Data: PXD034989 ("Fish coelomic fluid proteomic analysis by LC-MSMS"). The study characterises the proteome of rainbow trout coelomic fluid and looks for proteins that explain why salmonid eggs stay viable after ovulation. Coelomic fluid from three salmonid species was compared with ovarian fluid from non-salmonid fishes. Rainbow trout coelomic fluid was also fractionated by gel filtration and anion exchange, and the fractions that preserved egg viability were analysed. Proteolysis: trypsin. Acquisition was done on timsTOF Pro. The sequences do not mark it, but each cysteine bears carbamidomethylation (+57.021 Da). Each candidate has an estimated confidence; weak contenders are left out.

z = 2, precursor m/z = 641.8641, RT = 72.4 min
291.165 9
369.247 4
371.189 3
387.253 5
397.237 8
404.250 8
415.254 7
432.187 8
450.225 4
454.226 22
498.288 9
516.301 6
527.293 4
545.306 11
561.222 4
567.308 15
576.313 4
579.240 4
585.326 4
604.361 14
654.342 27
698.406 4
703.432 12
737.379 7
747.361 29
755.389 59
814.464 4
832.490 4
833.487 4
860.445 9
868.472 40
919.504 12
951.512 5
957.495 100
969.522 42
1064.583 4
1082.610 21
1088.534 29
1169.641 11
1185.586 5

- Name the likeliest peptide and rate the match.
  LSLTLTSLYSGK (prob. 0.99)

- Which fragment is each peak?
  291.165 (y3) | 397.237 (b4-18) | 415.254 (b4) | 454.226 (y4) | 567.308 (y5) | 576.313 (y11-18(2+)) | 585.326 (y11(2+)) | 654.342 (y6) | 698.406 (b7-18) | 737.379 (y7-18) | 755.389 (y7) | 868.472 (y8) | 951.512 (y9-18) | 969.522 (y9) | 1064.583 (y10-18) | 1082.610 (y10) | 1169.641 (y11)

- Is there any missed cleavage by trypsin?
  No.

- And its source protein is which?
  Alpha-2-macroglobulin-like (LOC116039002, A0A8C9XDN2, Sander lucioperca), residues 1346 to 1357 (other genes whose proteins hold it: 5).

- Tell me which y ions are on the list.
  y3, y4, y5, y6, y7, y8, y9, y10 and y11.

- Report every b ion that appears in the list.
  b4.